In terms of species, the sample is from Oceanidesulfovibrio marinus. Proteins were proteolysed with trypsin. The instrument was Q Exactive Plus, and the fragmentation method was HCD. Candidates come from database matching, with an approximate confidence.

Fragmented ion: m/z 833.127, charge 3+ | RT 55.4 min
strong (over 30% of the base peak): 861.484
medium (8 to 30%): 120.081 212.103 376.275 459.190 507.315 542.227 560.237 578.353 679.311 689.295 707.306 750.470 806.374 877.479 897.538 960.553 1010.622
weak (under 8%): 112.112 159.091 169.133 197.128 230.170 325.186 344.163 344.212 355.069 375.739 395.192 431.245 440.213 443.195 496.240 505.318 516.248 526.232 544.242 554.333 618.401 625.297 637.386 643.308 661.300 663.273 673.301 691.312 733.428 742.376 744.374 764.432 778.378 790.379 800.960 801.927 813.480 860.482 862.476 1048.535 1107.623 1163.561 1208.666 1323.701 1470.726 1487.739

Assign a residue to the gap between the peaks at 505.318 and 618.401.
The gap is 113.083, which matches leucine or isoleucine (L/I), residue mass 113.084.

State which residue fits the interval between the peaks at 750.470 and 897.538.
The difference is 147.068, which corresponds to phenylalanine (F), residue mass 147.068.

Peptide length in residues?
Length: 18 residues.

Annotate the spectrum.
y1 at 376.275 | y2 at 505.318 | y3 at 618.401 | y4 at 733.428 | y5 at 862.476 | y7 at 1048.535 | y8 at 1163.561 | y11 at 1487.739 | y11++ at 744.374 | b1 at 344.212 | b4 at 637.386 | b5 at 750.470 | b6 at 897.538 | b7 at 1010.622 | y11-NH3 at 1470.726 | IPN internal at 325.186 | PNLD internal at 440.213 | PPVIF internal at 554.333 | Imm-F at 120.081 | intact tag at 230.170

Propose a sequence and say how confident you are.
(+229.16)-NPPVIFIPNLDGEEDLEK(+229.16)
Confidence: secure
Other possibilities: none found